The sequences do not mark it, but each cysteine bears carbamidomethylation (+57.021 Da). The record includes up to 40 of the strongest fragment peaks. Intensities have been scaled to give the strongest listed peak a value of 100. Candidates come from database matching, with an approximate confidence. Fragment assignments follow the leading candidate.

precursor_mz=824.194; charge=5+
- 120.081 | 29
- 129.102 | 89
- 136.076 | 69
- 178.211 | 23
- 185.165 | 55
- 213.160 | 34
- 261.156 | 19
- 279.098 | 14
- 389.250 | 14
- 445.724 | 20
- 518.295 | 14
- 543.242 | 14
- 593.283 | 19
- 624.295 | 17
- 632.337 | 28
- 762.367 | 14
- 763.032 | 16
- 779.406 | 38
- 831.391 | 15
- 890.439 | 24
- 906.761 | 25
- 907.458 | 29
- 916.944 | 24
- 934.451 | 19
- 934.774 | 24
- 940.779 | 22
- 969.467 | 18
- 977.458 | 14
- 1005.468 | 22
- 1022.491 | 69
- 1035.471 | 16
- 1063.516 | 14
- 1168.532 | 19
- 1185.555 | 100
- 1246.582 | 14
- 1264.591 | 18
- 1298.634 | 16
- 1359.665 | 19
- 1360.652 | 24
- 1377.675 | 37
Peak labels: y2 +NK at 261.156; y3 +K at 389.250; y4 +E at 518.295; y5 +N at 632.337; y6 +F at 779.406; y7 +Q at 907.458; y8 +N(deam) at 1022.491; y9 +Y at 1185.555; y9^2 at 593.283; y10 +I at 1298.634; y13^2 +FDT at 831.391; y17^2 at 1035.471; y19^3 +SK at 762.367; b2 +VL at 213.160; b9 at 1063.516; b11 +NS at 1264.591; b12 +I at 1377.675; b16^2 at 916.944; b24^3 at 906.761; y1-H2O at 129.102; y7-NH3 at 890.439; y7-NH3^2 at 445.724; y8-NH3 at 1005.468; y9-NH3 at 1168.532; b11-H2O at 1246.582; b12-NH3 at 1360.652; a2 at 185.165; int(YN(deam)) at 279.098; int(PDDSK) at 543.242; imm F at 120.081; imm Y at 136.076
Hits:
1) VLLDHQNNENSIKPDDSKSGTYFDTIYN(deam)QFNEKNK (confidence 90%)
2) VLLDHQNNENSIKPDDSKSGTYFDTIYNQ(deam)FNEKNK (confidence 5%)
Too few site-determining ions to place the modification firmly.
Intensity explained: 84% | Bonds covered: 17 of 34 | Neutral mass: 4115.934 Da

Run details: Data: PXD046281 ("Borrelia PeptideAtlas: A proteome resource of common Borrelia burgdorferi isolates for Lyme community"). Species of origin: Borreliella burgdorferi. The sample: run type: fraction series; strain: B31-5A4; extract: total proteome, high pH reversed-phase fractionation; fraction: fraction 3.